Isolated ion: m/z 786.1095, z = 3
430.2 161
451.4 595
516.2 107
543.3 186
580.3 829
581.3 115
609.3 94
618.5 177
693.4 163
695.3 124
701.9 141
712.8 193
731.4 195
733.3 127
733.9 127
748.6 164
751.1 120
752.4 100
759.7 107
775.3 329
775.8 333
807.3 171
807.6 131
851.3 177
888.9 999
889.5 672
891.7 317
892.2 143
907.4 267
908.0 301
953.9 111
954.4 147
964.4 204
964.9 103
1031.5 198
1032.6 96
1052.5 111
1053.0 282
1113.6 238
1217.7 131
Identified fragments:
  451.4 y1
  516.2 b7++
  580.3 y2
  581.3 y2 iso1
  609.3 b8++
  618.5 b3
  693.4 y3
  701.9 b10++
  731.4 b4
  775.8 b11++
  807.3 y4
  888.9 b13++
  953.9 b14++
  954.4 y5
  1031.5 b7
  1032.6 b7 iso1
  1217.7 b8
Candidate: (tmtpro)-LTVIGNEWGQFNIEK(tmtpro)
Probability: 99%
Close rivals: nothing close
Mods: a TMTpro tag on the N-terminus and a TMTpro tag on K15 | Share of listed intensity explained: 50% | Bond coverage: 9 of 14 | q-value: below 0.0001 | From protein: Desferrioxamine E transporter (KY5_2920, A0A291Q8Q3) | Order not fixed by the main ion series: L1-V3, G5-E7, G9-Q10

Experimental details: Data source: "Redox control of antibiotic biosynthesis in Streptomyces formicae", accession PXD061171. Source organism: Streptomyces formicae. Sample details: material: whole-cell biomass; medium: SFM agar; time: 5 days growth. Proteins were cut into peptides with trypsin. Instrument: Orbitrap Eclipse; fragmentation: CID. Fragment m/z values are accurate only to about 0.5.